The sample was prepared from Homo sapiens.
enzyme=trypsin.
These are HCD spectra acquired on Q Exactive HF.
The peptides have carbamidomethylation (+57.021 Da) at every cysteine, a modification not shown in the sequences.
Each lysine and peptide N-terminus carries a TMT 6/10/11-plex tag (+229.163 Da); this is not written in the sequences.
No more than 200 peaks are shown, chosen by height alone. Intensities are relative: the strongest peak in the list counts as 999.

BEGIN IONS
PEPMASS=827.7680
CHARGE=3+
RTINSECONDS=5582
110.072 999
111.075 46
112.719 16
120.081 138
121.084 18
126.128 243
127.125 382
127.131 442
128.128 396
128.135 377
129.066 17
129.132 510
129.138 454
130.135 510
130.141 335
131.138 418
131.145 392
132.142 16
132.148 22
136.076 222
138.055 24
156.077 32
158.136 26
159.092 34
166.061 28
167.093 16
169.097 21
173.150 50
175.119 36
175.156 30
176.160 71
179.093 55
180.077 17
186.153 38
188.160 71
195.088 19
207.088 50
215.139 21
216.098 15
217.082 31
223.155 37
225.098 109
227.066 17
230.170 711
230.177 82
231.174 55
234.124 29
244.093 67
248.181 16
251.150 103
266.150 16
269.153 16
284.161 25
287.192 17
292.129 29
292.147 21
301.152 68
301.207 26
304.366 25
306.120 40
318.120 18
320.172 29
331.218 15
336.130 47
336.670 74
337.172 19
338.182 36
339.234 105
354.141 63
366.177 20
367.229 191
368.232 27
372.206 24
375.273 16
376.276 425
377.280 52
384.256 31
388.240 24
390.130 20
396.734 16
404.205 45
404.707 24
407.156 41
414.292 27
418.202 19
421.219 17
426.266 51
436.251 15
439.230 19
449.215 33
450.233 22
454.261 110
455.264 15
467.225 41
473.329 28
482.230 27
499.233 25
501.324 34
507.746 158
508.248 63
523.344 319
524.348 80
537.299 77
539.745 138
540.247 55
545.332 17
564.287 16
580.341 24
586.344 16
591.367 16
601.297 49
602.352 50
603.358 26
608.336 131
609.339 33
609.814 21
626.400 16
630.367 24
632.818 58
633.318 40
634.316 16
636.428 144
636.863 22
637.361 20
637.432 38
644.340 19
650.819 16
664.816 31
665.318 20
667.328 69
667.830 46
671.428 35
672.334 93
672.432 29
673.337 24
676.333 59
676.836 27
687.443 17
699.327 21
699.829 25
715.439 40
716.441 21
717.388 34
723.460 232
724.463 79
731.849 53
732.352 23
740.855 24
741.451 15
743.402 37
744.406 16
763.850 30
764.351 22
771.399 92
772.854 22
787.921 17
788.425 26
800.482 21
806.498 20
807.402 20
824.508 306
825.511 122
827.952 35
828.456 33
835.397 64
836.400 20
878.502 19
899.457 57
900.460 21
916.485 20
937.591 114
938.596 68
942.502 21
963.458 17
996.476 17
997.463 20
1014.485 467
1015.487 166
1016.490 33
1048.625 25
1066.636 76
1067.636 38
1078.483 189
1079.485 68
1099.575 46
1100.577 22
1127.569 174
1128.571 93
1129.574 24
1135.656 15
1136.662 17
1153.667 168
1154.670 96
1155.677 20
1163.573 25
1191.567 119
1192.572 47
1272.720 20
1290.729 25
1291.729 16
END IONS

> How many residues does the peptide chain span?
Length: 17 residues.

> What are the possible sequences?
{"HSM[+15.9949]AYQDLHSEITSLFK": "firm"}

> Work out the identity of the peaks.
- 110.072: immonium H
- 111.075: immonium H iso1
- 120.081: immonium F
- 121.084: immonium F iso1
- 126.128: tag reporter
- 127.125: tag reporter
- 127.131: tag reporter
- 128.128: tag reporter
- 128.135: tag reporter
- 129.132: tag reporter
- 129.138: tag reporter
- 130.135: tag reporter
- 130.141: tag reporter
- 131.138: tag reporter
- 131.145: tag reporter
- 132.142: tag reporter iso1
- 132.148: tag reporter iso1
- 136.076: immonium Y
- 207.088: internal-HS-H2O
- 215.139: internal-IT
- 216.098: internal-QD-CO
- 217.082: internal-SE
- 223.155: internal-LH-CO
- 225.098: internal-HS
- 230.170: tag ion
- 231.174: tag ion iso1
- 244.093: internal-QD
- 251.150: internal-LH
- 292.129: internal-YQ
- 292.147: b3-H2O^2+
- 301.152: b3^2+
- 320.172: internal-LHS-H2O
- 336.130: internal-HSE-H2O
- 336.670: b4^2+
- 337.172: b4^2+ iso1
- 338.182: internal-LHS
- 339.234: a1
- 354.141: internal-HSE
- 366.177: internal-DLH
- 367.229: b1
- 368.232: b1 iso1
- 376.276: y1
- 377.280: y1 iso1
- 407.156: internal-YQD
- 418.202: b5^2+
- 426.266: a2
- 436.251: b2-H2O
- 454.261: b2
- 455.264: b2 iso1
- 467.225: internal-LHSE
- 482.230: b6^2+
- 523.344: y2
- 524.348: y2 iso1
- 537.299: b3-CH4SO
- 539.745: b7^2+
- 540.247: b7^2+ iso1
- 601.297: b3
- 608.336: b4-CH4SO
- 609.339: b4-CH4SO iso1
- 636.428: y3
- 636.863: y9-H2O^2+
- 637.361: y9-H2O^2+ iso1
- 637.432: y3 iso1
- 644.340: a4
- 664.816: b9^2+
- 665.318: b9^2+ iso1
- 672.334: b4
- 673.337: b4 iso1
- 699.327: b10-H2O^2+
- 699.829: b10-H2O^2+ iso1
- 723.460: y4
- 724.463: y4 iso1
- 763.850: b11-H2O^2+
- 764.351: b11-H2O^2+ iso1
- 771.399: b5-CH4SO
- 772.854: b11^2+
- 806.498: y5-H2O
- 807.402: a5
- 824.508: y5
- 825.511: y5 iso1
- 835.397: b5
- 836.400: b5 iso1
- 899.457: b6-CH4SO
- 900.460: b6-CH4SO iso1
- 937.591: y6
- 938.596: y6 iso1
- 963.458: b6
- 1014.485: b7-CH4SO
- 1015.487: b7-CH4SO iso1
- 1016.490: b7-CH4SO iso2
- 1048.625: y7-H2O
- 1066.636: y7
- 1067.636: y7 iso1
- 1078.483: b7
- 1079.485: b7 iso1
- 1127.569: b8-CH4SO
- 1128.571: b8-CH4SO iso1
- 1129.574: b8-CH4SO iso2
- 1135.656: y8-H2O
- 1136.662: y8-H2O iso1
- 1153.667: y8
- 1154.670: y8 iso1
- 1155.677: y8 iso2
- 1163.573: a8
- 1191.567: b8
- 1192.572: b8 iso1
- 1272.720: y9-H2O
- 1290.729: y9
- 1291.729: y9 iso1

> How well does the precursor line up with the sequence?
Against the calculated m/z of 827.7665, the error is +1.9 ppm.

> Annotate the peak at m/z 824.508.
m/z 824.508 corresponds to y5, i.e. the last 5 residues (TSLFK), charge 1+.

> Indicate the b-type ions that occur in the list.
b1, b2, b3, b4, b5, b6, b7, b8, b9 and b11.